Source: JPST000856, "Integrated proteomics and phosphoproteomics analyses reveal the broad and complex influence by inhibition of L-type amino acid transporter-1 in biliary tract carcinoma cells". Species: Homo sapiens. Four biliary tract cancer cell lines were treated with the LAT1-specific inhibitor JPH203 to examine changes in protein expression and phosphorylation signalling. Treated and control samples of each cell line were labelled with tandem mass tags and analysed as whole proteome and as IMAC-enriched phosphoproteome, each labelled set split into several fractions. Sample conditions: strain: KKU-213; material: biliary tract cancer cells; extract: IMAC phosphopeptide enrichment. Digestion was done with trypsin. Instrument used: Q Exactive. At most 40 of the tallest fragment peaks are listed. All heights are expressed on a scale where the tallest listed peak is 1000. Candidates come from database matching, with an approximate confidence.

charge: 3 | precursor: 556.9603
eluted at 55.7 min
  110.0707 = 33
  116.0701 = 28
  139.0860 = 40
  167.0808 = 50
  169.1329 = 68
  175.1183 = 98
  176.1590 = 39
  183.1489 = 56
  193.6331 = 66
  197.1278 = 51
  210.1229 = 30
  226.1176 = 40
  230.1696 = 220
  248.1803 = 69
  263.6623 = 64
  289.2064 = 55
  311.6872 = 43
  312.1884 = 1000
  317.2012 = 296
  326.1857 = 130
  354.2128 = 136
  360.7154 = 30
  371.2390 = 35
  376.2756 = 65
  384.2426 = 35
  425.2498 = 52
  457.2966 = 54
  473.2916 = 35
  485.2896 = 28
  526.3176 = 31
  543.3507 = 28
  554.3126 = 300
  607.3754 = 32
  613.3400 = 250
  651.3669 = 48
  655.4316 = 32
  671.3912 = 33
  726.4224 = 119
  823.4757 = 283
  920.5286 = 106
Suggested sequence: [+229.1629]-SPAS[+79.9663]PPPLGGGAPVR - secure
Mods: a TMT 6/10/11-plex tag on the N-terminus and phosphorylation on S4 | Molecular formula: C68[13C]4H119N19[15N]O23P | Bond coverage: 8 of 14 | From protein: Protein scribble homolog (SCRIB, Q14160) | Observed mass: 1667.859 Da | Termini: one end was not made by the enzyme | Order not fixed by the main ion series: P2-A3, S4-P5, G9-A12, P13-V14
Explained peaks: 169.1329 int. PV-CO; 175.1183 y1; 197.1278 int. PV; 226.1176 int. GAP; 230.1696 cleaved tag; 289.2064 a1; 317.2012 b1; 354.2128 y3-NH3; 371.2390 y3; 425.2498 y4-NH3; 457.2966 a3; 485.2896 b3; 554.3126 b4-H3PO4; 613.3400 y7; 651.3669 b5-H3PO4; 726.4224 y8; 823.4757 y9; 920.5286 y10